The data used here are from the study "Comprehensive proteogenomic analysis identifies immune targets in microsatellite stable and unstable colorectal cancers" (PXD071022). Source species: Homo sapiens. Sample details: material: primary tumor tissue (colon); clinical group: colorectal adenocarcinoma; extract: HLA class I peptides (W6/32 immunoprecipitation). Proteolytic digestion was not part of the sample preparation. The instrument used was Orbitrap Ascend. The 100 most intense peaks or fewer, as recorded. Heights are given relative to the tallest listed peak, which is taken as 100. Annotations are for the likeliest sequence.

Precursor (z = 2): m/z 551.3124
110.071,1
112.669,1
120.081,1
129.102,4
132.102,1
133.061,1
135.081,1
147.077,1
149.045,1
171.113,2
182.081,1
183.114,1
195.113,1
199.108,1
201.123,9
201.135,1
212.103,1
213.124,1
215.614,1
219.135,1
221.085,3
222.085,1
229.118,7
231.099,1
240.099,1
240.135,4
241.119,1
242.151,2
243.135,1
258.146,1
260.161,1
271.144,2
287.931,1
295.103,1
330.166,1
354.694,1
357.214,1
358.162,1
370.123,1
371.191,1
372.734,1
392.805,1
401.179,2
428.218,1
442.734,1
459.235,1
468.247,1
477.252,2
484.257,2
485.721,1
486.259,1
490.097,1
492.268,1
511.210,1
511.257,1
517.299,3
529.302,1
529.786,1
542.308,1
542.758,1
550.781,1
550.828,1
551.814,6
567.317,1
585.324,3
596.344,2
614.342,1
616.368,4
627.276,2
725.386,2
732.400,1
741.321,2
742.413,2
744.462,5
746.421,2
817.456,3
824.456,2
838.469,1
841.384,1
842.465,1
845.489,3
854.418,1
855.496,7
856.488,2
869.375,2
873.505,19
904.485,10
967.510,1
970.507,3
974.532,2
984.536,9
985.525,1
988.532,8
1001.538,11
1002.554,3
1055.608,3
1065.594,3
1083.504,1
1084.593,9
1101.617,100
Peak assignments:
132.102,y1 +L
260.161,y2 +Q
517.299,y4 +KE
616.368,y5 +V
744.462,y6 +K
372.734,y6++
873.505,y7 +E
1002.554,y8 +E
229.118,b2 +VE
358.162,b3 +E
486.259,b4 +K
585.324,b5 +V
357.214,b6++ +K
842.465,b7 +E
242.151,y2-H2O
243.135,y2-NH3
371.191,y3-H2O
855.496,y7-H2O
984.536,y8-H2O
985.525,y8-NH3
468.247,b4-H2O
567.317,b5-H2O
824.456,b7-H2O
477.252,b8-NH3++
201.123,a2
330.166,a3
542.308,parent-H2O++
1101.617,parent
Top candidate: VEEKVKEQL - very strong, 99%
Mods: none
Molecular formula: C48H84N12O17
Calculated mass: 1100.6077 Da
Explained intensity: 60%
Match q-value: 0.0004
Species: Homo sapiens
Likely interfering peptide: TPSATRVGNTV [z=2] - b2 199.108, y2 219.135, y7 746.421, y8 817.456, y9 904.485, y10 1001.538